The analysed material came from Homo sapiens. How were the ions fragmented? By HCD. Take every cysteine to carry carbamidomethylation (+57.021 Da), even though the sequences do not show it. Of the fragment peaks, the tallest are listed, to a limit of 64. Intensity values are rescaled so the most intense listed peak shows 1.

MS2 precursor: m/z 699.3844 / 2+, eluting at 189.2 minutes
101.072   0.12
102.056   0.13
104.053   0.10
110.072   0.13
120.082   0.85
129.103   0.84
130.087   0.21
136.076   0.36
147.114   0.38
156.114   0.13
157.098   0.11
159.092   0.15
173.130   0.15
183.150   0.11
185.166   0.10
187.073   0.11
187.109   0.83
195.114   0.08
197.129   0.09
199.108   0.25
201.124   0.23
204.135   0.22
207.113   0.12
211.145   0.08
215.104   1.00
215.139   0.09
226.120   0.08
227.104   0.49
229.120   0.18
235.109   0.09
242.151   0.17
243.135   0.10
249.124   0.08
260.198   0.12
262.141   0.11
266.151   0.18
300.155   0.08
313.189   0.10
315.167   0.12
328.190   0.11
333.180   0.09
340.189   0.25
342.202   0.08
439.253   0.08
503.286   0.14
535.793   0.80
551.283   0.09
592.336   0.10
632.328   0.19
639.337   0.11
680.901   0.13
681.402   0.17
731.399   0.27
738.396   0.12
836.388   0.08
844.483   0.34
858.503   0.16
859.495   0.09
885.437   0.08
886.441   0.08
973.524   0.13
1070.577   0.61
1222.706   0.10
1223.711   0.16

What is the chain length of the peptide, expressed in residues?
A total of 13 residues.

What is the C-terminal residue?
The residue is lysine (K).

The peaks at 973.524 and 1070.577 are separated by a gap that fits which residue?
That is a gap of 97.053, so it matches proline (P) (residue mass 97.053).

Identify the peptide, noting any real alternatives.
DVLPEIVEAVEGK
Assignment confidence: 0.99

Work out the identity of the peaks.
215.104: b2
129.103: y1-H2O
187.109: a2
535.793: y10 2+
1070.577: y10
227.104: internal PE
147.114: y1
844.483: y8
731.399: y7
340.189: internal LPE
199.108: internal PE-CO
201.124: internal VE-CO
204.135: y2
130.087: y1-NH3
632.328: y6
229.120: internal VE
503.286: y5
102.056: E immonium
973.524: y9
315.167: y3-H2O
183.150: internal LP-CO
328.190: b3
187.073: internal EG
639.337: internal PEIVEA
592.336: y11 2+
243.135: internal EI
333.180: y3
215.139: internal EI-CO
211.145: internal LP
342.202: internal EIV
300.155: internal VEA

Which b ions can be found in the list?
b2 and b3.